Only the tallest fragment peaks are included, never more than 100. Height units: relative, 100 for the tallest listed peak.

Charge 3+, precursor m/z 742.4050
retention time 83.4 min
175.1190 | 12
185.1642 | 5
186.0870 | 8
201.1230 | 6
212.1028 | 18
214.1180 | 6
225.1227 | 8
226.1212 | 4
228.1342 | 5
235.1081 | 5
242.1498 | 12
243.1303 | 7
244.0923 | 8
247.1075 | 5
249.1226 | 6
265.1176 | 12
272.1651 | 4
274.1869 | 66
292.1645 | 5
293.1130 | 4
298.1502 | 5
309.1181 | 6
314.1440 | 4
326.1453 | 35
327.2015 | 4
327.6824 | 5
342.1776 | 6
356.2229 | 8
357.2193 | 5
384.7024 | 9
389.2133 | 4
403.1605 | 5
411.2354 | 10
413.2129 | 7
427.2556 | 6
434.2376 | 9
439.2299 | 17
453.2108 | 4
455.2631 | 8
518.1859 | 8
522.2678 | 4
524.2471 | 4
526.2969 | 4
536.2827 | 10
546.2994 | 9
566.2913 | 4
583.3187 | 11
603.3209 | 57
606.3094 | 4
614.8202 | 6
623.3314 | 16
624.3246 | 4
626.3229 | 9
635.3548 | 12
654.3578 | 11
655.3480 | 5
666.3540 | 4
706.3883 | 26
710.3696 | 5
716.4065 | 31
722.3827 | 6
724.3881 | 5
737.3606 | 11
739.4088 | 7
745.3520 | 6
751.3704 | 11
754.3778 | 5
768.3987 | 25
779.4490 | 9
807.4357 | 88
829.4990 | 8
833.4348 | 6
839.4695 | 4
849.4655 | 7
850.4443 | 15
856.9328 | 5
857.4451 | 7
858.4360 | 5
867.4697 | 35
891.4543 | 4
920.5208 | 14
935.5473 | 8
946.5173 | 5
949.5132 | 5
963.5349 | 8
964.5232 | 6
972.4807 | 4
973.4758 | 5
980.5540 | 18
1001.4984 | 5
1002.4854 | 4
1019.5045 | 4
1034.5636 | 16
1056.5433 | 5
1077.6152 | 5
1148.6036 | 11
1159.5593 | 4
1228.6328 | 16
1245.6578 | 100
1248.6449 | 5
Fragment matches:
y1: 175.1190
y2: 274.1869
y3: 389.2133
y4: 536.2827
y5: 635.3548
y6: 706.3883
y7: 807.4357
y8: 920.5208
y9: 1034.5636
y10: 1148.6036
y11: 1245.6578
y11 2+: 623.3314
b2: 242.1498
b5: 455.2631
b6: 583.3187
b7: 654.3578
b8: 768.3987
b9: 867.4697
b10: 980.5540
b11: 1077.6152
y11-NH3: 1228.6328
y11-NH3 2+: 614.8202
b2-NH3: 225.1227
b6-NH3: 566.2913
b8-NH3: 751.3704
b9-H2O: 849.4655
b9-NH3: 850.4443
b10-NH3: 963.5349
a9: 839.4695
internal QG: 186.0870
internal PN: 212.1028
internal NV: 214.1180
internal VQ: 228.1342
internal QAN: 314.1440
internal PNN: 326.1453
internal NVI: 327.2015
internal NNI: 342.1776
internal VQAN: 413.2129
internal IPNN: 439.2299
Likeliest peptide: IQGGVQANVIPNNITAVFDVR (prob. 99%)
Molecular formula: C98H161N29O30 | Mass error: -1.5 ppm | Share of listed intensity explained: 61% | Bond coverage: 17 of 20 | Neutral mass: 2224.193 Da | Residues the ladder does not order: I1-Q2, G3-V5

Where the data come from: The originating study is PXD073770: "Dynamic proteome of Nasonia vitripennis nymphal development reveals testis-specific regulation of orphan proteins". The biological source of the sample is Nasonia vitripennis. The digest was prepared with trypsin. For these measurements the instrument was Q Exactive HF.